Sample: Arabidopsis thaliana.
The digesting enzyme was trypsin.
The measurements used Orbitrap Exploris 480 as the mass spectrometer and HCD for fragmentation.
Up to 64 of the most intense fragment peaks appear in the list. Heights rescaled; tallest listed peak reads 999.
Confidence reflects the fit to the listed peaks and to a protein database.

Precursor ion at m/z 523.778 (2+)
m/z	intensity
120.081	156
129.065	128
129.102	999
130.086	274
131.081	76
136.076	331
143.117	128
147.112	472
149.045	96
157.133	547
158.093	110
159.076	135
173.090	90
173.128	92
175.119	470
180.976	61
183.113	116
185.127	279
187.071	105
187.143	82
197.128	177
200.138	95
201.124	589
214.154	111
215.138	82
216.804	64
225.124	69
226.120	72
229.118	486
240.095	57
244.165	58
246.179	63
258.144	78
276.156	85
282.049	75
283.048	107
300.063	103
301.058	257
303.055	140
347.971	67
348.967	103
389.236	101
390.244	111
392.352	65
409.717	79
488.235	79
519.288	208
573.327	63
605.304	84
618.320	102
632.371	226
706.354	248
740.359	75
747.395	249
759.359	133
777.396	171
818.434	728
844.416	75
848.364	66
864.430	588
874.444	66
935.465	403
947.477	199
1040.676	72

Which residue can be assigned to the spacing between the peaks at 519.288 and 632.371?
Taking the difference yields 113.083, in agreement with leucine or isoleucine (L/I), residue mass 113.084.

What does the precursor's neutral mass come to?
In daltons, 1045.541, from (m/z − 1.00728) × 2.

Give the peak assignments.
y1 +R: 175.119
y3 +SK: 390.244
y4 +E: 519.288
y5 +I: 632.371
y6 +D: 747.395
y7 +A: 818.434
y7^2: 409.717
y8 +E: 947.477
b2 +VE: 229.118
y1-17: 158.093
a2: 201.124

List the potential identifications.
* VEADIESKR (99%)

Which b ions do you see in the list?
b2.

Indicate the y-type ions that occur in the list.
y1, y3, y4, y5, y6, y7 and y8.